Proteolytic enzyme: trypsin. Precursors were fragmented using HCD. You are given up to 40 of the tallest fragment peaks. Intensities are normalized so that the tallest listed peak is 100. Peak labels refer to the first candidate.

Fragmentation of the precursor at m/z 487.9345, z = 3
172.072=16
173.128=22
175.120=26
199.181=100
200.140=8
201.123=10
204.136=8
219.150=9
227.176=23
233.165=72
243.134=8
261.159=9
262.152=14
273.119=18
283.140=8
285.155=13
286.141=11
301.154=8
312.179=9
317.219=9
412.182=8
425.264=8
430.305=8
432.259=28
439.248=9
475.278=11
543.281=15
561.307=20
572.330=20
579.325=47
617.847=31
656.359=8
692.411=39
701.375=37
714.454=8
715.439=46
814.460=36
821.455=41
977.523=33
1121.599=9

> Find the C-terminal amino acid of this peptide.
Residue: arginine (R).

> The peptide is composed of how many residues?
Its length is 12 residues.

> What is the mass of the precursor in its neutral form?
Applying (m/z − 1.00728) × 3 yields 1460.782 Da.

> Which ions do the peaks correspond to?
m/z 701.375: y5
m/z 814.460: y6
m/z 977.523: y7
m/z 175.120: y1
m/z 173.128: a2
m/z 572.330: y4
m/z 273.119: internal TGN
m/z 285.155: internal GNL
m/z 201.123: b2
m/z 312.179: y2
m/z 425.264: y3

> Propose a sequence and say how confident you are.
VTGNLYIEFLHR
Conf.: confident, 99%
Looks chimeric with: LIIGDKEIFGISR (3+, m/z 487.62): b2 227.176, y2 262.152, y4 432.259, y5 579.325, y6 692.411, y7 821.455, y10 1121.599